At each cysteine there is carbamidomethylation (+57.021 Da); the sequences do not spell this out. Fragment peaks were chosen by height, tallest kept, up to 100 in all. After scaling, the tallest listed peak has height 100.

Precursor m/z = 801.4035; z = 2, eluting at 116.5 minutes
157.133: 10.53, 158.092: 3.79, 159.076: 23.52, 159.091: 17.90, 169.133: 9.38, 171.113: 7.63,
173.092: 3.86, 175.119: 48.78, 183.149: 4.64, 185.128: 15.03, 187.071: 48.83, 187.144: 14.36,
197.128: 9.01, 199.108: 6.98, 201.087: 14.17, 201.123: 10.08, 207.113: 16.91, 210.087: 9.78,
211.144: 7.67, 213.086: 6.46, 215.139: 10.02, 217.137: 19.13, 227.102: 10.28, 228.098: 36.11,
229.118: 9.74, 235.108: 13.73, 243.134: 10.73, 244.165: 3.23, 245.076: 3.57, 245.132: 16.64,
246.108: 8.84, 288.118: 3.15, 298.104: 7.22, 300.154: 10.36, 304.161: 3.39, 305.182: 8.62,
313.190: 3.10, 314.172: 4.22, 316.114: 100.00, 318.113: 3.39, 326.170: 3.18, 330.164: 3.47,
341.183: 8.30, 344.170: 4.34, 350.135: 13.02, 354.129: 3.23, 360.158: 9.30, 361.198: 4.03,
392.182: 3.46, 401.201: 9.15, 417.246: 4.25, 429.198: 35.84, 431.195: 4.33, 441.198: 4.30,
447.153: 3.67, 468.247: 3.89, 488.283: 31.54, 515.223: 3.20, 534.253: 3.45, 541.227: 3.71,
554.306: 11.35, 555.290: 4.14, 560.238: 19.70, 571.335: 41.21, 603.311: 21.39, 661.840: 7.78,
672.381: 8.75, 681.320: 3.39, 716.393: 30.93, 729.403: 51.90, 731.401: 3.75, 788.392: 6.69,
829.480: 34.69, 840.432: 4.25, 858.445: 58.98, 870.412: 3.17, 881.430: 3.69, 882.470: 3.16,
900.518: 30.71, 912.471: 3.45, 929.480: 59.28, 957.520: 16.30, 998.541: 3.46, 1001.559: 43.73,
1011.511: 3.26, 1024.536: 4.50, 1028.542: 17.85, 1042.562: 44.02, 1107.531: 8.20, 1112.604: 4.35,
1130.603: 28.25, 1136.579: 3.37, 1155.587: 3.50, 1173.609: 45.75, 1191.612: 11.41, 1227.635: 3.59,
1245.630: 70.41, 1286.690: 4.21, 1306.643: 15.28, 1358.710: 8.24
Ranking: {"DAEIMLAEGTPLWR": "99%"}
Modifications: none | Molecular formula: C71H112N18O22S | Calculated mass: 1600.7919 Da | Precursor mass error: +0.3 ppm | Bond coverage: 11 of 13 | From protein: DNA 3'-5' helicase (SPO3873, Q5LLP9) | Protein positions: 801-814 | Species: Ruegeria pomeroyi | Neutral mass: 1600.792 Da | Order not fixed by the main ion series: D1-A2, P11-L12
Explained peaks:
175.119: y(1)+
361.198: y(2)+
571.335: y(4)+
672.381: y(5)+
729.403: y(6)+
858.445: y(7)+
929.480: y(8)+
1042.562: y(9)+
1173.609: y(10)+
1286.690: y(11)+
187.071: b(2)+
316.114: b(3)+
429.198: b(4)+
560.238: b(5)+
158.092: y(1)-NH3+
344.170: y(2)-NH3+
554.306: y(4)-NH3+
840.432: y(7)-H2O+
1155.587: y(10)-H2O+
298.104: b(3)-H2O+
159.076: a(2)+
288.118: a(3)+
401.201: a(4)+
157.133: internal-LA-CO
171.113: internal-TP-CO
173.092: internal-AE-CO
183.149: internal-PL-CO
185.128: internal-LA
199.108: internal-TP
201.087: internal-AE
211.144: internal-PL
215.139: internal-EI-CO
217.137: internal-IM-CO
243.134: internal-EI
245.132: internal-IM
314.172: internal-AEI
159.091: imm(W)

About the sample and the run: Organisms in this study: Alteromonas macleodii and Ruegeria pomeroyi DSS-3. The sample: strain: DSS-3; material: cells; medium: acetate. For digestion, trypsin was used. Instrument | Orbitrap Fusion.